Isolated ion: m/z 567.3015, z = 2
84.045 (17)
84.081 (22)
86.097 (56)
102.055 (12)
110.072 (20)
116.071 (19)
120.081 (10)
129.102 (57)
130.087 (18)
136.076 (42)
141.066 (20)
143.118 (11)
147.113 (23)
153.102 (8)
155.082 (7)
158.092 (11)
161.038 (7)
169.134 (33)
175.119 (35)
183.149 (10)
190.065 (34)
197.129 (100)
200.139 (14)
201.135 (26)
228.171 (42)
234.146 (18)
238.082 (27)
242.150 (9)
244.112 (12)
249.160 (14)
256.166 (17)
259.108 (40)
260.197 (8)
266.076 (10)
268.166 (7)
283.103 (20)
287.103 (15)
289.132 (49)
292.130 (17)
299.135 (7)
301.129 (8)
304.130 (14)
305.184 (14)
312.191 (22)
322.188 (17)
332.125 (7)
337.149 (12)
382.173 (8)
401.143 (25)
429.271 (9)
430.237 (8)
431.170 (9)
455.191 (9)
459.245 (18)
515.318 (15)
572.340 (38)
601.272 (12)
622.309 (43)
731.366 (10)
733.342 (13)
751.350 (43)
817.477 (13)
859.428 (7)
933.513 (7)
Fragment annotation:
| m/z | ion |
|---|---|
| 147.113 | y(1)+ +K |
| 260.197 | y(2)+ +I |
| 817.477 | y(7)+ |
| 431.170 | b(3)+ +(cam)-C(cam)VN |
| 129.102 | y(1)-H2O+ |
| 130.087 | y(1)-NH3+ |
| 190.065 | a(1)+ |
| 289.132 | a(2)+ |
| 84.045 | immonium Q-NH3 |
| 84.081 | immonium K-NH3 |
| 86.097 | immonium L/I |
Interpretation: (cam)-C(cam)VNTTLQIK - 35%
Measured neutral mass: 1132.588 Da

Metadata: The analysed material came from Mus musculus. The study asks whether intra-articular senolytic treatment (UBX0101, a p53/MDM2 interaction inhibitor) changes oxidative post-translational modifications (advanced glycation and lipoxidation end products) and protein abundance in knee joint cartilage of young and aged mice with surgically induced osteoarthritis. Young (10 week) and aged (19 month) male mice received anterior cruciate ligament transection and then vehicle or UBX0101 injections, and cartilage proteins were analysed by label-free proteomics. Recorded for this sample: strain: C57BL/6; material: knee joint cartilage; health: osteoarthritis (anterior cruciate ligament transection). The enzyme used for digestion was trypsin. Instrument used: Q Exactive HF.